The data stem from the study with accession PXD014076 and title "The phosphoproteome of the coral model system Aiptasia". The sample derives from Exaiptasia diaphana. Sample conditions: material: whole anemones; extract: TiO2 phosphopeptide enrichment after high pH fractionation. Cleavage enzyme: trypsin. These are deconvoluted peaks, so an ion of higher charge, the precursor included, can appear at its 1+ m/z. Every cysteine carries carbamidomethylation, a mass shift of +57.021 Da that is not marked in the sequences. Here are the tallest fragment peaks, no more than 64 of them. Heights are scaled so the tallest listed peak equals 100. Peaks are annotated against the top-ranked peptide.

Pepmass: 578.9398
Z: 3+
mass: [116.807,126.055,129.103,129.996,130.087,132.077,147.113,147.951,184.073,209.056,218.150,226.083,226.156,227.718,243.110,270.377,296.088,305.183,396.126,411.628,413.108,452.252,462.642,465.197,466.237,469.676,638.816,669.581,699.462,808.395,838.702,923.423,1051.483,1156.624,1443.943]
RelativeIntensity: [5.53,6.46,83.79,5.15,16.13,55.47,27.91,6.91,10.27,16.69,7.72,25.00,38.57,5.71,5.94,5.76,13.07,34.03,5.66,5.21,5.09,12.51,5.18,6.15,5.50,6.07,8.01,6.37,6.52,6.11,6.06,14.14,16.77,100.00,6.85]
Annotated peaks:
mz,ion
147.113,y1
218.150,y2
305.183,y3
452.252,y4
808.395,y7
923.423,y8
1051.483,y9
638.816,y11 2+
243.110,b2
129.103,y1-H2O
130.087,y1-NH3
226.083,b2-NH3
Interpretation: NQESPKQDNNQFSAK (99%)
Modified residues: none
Chemical formula: C71H111N23O28
Calculated monoisotopic mass: 1733.7969 Da
Error: +0.4 ppm
Protein: Ion transport domain-containing protein (A0A913WT18)
Position in protein: 18-32
Organism: Exaiptasia diaphana